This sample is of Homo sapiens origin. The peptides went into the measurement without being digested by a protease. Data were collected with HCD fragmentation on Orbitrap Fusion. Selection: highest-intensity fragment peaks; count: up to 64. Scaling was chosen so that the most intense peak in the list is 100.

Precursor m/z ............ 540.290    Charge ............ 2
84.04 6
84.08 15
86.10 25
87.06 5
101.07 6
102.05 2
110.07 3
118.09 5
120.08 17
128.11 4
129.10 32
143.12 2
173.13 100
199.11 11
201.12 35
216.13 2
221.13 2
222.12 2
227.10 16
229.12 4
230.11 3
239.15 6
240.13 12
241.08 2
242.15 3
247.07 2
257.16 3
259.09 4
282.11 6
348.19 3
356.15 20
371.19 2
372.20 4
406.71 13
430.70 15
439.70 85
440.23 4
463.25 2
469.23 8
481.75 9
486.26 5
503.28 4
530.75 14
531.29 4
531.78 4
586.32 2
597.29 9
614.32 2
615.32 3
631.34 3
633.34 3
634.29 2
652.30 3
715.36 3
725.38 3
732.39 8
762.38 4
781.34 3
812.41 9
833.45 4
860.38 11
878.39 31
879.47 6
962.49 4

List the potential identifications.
{"SLFTQKQEV": "firm, 99%"}

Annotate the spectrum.
y_1: 118.09
y_4: 503.28
y_5: 631.34
y_6: 732.39
y_7++: 440.23
b_2: 201.12
b_3: 348.19
b_7: 833.45
b_8: 962.49
b_8++: 481.75
y_2-H2O: 229.12
y_4-NH3: 486.26
y_5-NH3: 614.32
y_6-NH3: 715.36
a_2: 173.13
prec-H2O++: 531.29
immonium E-H2O: 84.04
immonium K-NH3: 84.08
immonium L/I: 86.10
immonium Q: 101.07
immonium E: 102.05
immonium F: 120.08

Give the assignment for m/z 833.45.
For m/z 833.45, the assignment is b_7: the first 7 residues (SLFTQKQ), charge 1+.

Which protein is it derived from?
Zinc finger protein 765 (ZNF765, Q7L2R6), residues 200 to 208.

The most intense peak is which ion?
The annotation at m/z 173.13 is a_2, which stands for the first 2 residues (SL), charge 1+, minus CO.